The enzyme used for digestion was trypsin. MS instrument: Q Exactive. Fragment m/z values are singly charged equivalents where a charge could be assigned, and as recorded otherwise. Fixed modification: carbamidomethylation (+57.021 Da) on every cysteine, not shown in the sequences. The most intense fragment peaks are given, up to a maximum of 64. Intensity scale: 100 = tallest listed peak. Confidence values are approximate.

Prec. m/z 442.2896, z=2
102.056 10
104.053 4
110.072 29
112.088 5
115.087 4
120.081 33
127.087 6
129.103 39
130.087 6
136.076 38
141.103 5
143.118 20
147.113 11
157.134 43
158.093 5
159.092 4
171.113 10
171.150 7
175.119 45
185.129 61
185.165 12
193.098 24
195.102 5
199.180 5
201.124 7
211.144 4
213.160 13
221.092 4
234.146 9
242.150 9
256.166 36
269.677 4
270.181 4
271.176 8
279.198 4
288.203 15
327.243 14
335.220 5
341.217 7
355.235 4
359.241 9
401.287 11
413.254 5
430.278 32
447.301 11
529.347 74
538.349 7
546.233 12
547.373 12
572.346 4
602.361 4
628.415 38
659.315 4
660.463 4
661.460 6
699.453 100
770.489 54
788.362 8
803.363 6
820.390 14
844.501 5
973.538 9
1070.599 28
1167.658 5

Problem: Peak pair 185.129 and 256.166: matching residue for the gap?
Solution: Peak-to-peak difference 71.037; matches alanine (A), residue mass 71.037.

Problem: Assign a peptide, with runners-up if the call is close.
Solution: IAAVVAALR
Match confidence: 99%

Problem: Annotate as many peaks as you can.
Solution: 175.119 y(1) | 288.203 y(2) | 359.241 y(3) | 430.278 y(4) | 529.347 y(5) | 628.415 y(6) | 699.453 y(7) | 770.489 y(8) | 185.129 b(2) | 256.166 b(3) | 355.235 b(4) | 158.093 y(1)-NH3 | 271.176 y(2)-NH3 | 413.254 y(4)-NH3 | 157.134 a(2) | 143.118 int AV-CO | 171.113 int AV | 242.150 int AAV | 270.181 int AVV | 341.217 int AAVV | 112.088 imm R-NH3

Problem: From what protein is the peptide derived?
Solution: UDP-glucose:glycoprotein glucosyltransferase, putative (Tb03.48K5.100, Q582S2), residues 1033 to 1041.

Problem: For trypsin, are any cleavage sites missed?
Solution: The peptide contains none.